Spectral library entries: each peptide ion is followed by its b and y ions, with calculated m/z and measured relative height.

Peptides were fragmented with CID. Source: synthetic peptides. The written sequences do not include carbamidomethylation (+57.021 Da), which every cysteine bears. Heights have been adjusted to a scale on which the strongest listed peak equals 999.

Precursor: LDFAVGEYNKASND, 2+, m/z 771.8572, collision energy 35
-----
> 229.12 ... 20 (b2)
> 248.09 ... 40 (y2)
> 335.12 ... 90 (y3)
> 376.19 ... 70 (b3)
> 406.16 ... 60 (y4)
> 447.22 ... 130 (b4)
> 470.70 ... 20 (y8^2+)
> 499.21 ... 20 (y9^2+)
> 534.25 ... 100 (y5)
> 546.29 ... 320 (b5)
> 548.75 ... 40 (y10^2+)
> 569.28 ... 40 (b10^2+)
> 584.27 ... 60 (y11^2+)
> 603.31 ... 90 (b6)
> 604.80 ... 100 (b11^2+)
> 648.29 ... 380 (y6)
> 657.80 ... 270 (y12^2+)
> 705.34 ... 919 (b13^2+)
> 715.32 ... 250 (y13^2+)
> 732.36 ... 290 (b7)
> 811.36 ... 310 (y7)
> 895.42 ... 200 (b8)
> 940.40 ... 210 (y8)
> 997.42 ... 999 (y9)
> 1009.46 ... 100 (b9)
> 1096.49 ... 210 (y10)
> 1137.56 ... 160 (b10)
> 1167.53 ... 80 (y11)
> 1208.59 ... 270 (b11)
> 1295.63 ... 230 (b12)
> 1314.60 ... 60 (y12)
-----

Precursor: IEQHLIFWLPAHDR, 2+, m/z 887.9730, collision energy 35
-----
> 371.19 ... 10 (b3)
> 427.20 ... 40 (y3)
> 447.73 ... 10 (y7^2+)
> 498.24 ... 40 (y4)
> 508.25 ... 100 (b4)
> 577.81 ... 30 (y9^2+)
> 595.29 ... 999 (y5)
> 621.34 ... 400 (b5)
> 634.35 ... 20 (y10^2+)
> 639.36 ... 10 (b10^2+)
> 702.88 ... 150 (y11^2+)
> 708.38 ... 380 (y6)
> 734.42 ... 490 (b6)
> 743.40 ... 40 (b12^2+)
> 766.91 ... 210 (y12^2+)
> 800.92 ... 20 (b13^2+)
> 831.43 ... 50 (y13^2+)
> 881.49 ... 90 (b7)
> 894.46 ... 200 (y7)
> 1041.53 ... 879 (y8)
> 1067.57 ... 310 (b8)
> 1154.61 ... 629 (y9)
> 1180.65 ... 599 (b9)
> 1267.69 ... 210 (y10)
> 1277.70 ... 10 (b10)
> 1348.74 ... 30 (b11)
> 1404.75 ... 50 (y11)
> 1485.80 ... 30 (b12)
> 1600.83 ... 60 (b13)
-----

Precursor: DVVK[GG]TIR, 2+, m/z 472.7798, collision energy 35
-----
> 175.12 ... 60 (y1)
> 215.10 ... 190 (b2)
> 288.20 ... 80 (y2)
> 314.17 ... 80 (b3)
> 316.20 ... 30 (y4^2+)
> 365.73 ... 999 (y5^2+)
> 389.25 ... 230 (y3)
> 415.27 ... 270 (y6^2+)
> 556.31 ... 90 (b4)
> 631.39 ... 420 (y4)
> 657.36 ... 30 (b5)
> 730.46 ... 260 (y5)
> 770.44 ... 40 (b6)
-----

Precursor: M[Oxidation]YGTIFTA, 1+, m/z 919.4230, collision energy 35
-----
> 311.11 ... 82 (b2)
> 338.17 ... 16 (y3)
> 368.13 ... 147 (b3)
> 451.26 ... 672 (y4)
> 469.18 ... 295 (b4)
> 552.30 ... 115 (y5)
> 582.26 ... 672 (b5)
> 609.32 ... 164 (y6)
> 729.33 ... 999 (b6)
> 772.39 ... 115 (y7)
> 830.38 ... 688 (b7)
-----

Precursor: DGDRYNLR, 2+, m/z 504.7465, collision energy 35
-----
> 175.12 ... 10 (y1)
> 361.21 ... 180 (y5^2+)
> 447.23 ... 999 (y7^2+)
> 565.31 ... 20 (y4)
> 721.41 ... 10 (y5)
> 834.37 ... 30 (b7)
-----

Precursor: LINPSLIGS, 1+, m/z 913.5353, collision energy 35
-----
> 341.22 ... 30 (b3)
> 389.24 ... 20 (y4)
> 525.30 ... 220 (b5)
> 573.32 ... 440 (y6)
> 638.39 ... 829 (b6)
> 687.37 ... 280 (y7)
> 751.47 ... 999 (b7)
> 800.45 ... 20 (y8)
> 808.49 ... 260 (b8)
-----

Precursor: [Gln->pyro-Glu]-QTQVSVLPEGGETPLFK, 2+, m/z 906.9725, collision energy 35
-----
> 294.18 ... 20 (y2)
> 341.15 ... 90 (b3)
> 440.21 ... 240 (b4)
> 504.32 ... 110 (y4)
> 527.25 ... 40 (b5)
> 605.37 ... 50 (y5)
> 626.31 ... 210 (b6)
> 687.37 ... 10 (y13^2+)
> 736.90 ... 40 (y14^2+)
> 739.40 ... 410 (b7)
> 791.43 ... 20 (y7)
> 848.45 ... 50 (y8)
> 851.46 ... 10 (y16^2+)
> 977.49 ... 10 (y9)
> 1074.55 ... 999 (y10)
> 1187.63 ... 579 (y11)
> 1208.58 ... 20 (b12)
> 1286.70 ... 30 (y12)
> 1309.63 ... 80 (b13)
> 1373.73 ... 60 (y13)
> 1666.83 ... 10 (b16)
-----